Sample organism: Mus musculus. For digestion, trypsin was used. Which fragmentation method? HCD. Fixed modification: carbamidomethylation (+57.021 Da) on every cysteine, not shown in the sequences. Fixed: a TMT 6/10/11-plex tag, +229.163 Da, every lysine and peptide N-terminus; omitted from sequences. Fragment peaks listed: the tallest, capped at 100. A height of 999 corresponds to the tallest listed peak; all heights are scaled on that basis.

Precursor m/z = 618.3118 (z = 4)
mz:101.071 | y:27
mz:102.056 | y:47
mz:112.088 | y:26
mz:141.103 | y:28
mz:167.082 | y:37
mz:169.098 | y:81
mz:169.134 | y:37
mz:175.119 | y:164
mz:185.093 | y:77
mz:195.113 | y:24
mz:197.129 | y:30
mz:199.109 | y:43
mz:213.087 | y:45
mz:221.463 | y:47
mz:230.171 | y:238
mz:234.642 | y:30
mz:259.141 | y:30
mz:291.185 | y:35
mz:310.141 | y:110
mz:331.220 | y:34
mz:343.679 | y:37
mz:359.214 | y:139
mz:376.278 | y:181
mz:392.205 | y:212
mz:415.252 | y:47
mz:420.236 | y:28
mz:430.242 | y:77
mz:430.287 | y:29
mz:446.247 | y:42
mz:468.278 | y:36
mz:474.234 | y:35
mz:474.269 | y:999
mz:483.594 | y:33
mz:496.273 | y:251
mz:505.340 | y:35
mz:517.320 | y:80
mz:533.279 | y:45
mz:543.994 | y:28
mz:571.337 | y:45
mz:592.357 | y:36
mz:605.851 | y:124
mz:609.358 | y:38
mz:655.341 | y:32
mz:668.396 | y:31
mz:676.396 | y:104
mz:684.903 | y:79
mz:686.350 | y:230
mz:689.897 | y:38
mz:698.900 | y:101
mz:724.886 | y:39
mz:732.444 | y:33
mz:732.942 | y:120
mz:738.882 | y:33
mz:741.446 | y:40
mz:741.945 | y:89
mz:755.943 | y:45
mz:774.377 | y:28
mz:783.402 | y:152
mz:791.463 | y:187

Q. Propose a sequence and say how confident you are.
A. EHLLS[Phospho]PPRS[Phospho]PALPPDPTTR
Estimated confidence: near certain, 99%

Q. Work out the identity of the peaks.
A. 102.06 -> Imm-E, 112.09 -> Imm-R-NH3, 141.10 -> int(PA-CO), 169.10 -> int(PA), 175.12 -> y1, 185.09 -> int(PD-CO), 195.11 -> int(PP), 199.11 -> int(PT), 213.09 -> int(PD), 230.17 -> intact tag, 259.14 -> y2-NH3, 310.14 -> int(PPD), 331.22 -> a1, 343.68 -> y6^2+, 359.21 -> b1, 392.21 -> y7^2+, 468.28 -> a2, 474.27 -> y4, 496.27 -> b2, 571.34 -> b8-H3PO4^2+, 609.36 -> b3, 686.35 -> y6, 738.88 -> b11-H3PO4^2+, 783.40 -> y7, 791.46 -> b5-H3PO4

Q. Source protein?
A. Protein shisa-7 (Shisa7, Q8C3Q5), residues 447 to 465.

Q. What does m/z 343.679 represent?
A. The signal at m/z 343.679 is annotated y6^2+: the last 6 residues (PDPTTR), charge 2+.

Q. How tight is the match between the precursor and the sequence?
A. The mass error is +6.5 ppm, as the calculated m/z is 618.3078.